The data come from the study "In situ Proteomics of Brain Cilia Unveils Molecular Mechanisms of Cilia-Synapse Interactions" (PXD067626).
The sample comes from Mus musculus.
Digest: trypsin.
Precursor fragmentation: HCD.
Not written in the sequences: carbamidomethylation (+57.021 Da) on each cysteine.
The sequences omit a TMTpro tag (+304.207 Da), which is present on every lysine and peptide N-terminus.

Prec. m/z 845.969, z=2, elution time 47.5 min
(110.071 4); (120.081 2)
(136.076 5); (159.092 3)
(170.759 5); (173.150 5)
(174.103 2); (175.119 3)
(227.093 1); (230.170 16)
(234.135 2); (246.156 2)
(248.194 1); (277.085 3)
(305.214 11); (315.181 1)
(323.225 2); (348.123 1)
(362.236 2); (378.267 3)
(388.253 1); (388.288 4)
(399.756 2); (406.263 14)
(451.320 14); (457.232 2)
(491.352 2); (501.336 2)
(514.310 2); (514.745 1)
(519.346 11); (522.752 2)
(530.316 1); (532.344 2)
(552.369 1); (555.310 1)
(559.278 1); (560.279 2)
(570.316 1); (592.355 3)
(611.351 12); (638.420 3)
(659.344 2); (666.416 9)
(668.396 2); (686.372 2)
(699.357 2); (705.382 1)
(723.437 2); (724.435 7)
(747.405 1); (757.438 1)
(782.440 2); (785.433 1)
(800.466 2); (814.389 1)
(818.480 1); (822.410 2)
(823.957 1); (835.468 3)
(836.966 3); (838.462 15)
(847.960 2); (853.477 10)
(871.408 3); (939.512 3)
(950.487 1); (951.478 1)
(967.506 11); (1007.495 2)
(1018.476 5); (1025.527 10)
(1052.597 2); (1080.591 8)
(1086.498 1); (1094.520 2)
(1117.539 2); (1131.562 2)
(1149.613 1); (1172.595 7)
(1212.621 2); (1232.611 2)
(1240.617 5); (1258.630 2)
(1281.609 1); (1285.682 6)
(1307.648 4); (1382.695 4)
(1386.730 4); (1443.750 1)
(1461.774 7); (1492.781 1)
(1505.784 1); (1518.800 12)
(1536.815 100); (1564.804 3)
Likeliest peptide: TLFGDELCK
Confidence: firm, 99%
Modifications: only the fixed ones; Chemical formula: C63[13C]14H125N13[15N]4O22S; Calculated monoisotopic mass: 1689.9257 Da; Explained intensity: 40%; Cleavages seen: 8 of 8; Source protein: Albumin (ALB, P02769); Organism: Bos taurus; Observed mass: 1689.923 Da; Cleavage: one end was not made by the enzyme
Ions assigned:
120.08: imm(F)
305.21: whole tag
378.27: a1
406.26: b1
451.32: y1
491.35: a2
501.34: b2-H2O
519.35: b2
611.35: y2
638.42: a3
666.42: b3
723.44: b4
724.44: y3
835.47: y4-H2O
836.97: parent-H2O²⁺
838.46: b5
853.48: y4
939.51: a6
950.49: y5-H2O
951.48: y5-NH3
967.51: b6
1025.53: y6
1052.60: a7
1080.59: b7
1172.60: y7
1212.62: a8
1240.62: b8
1285.68: y8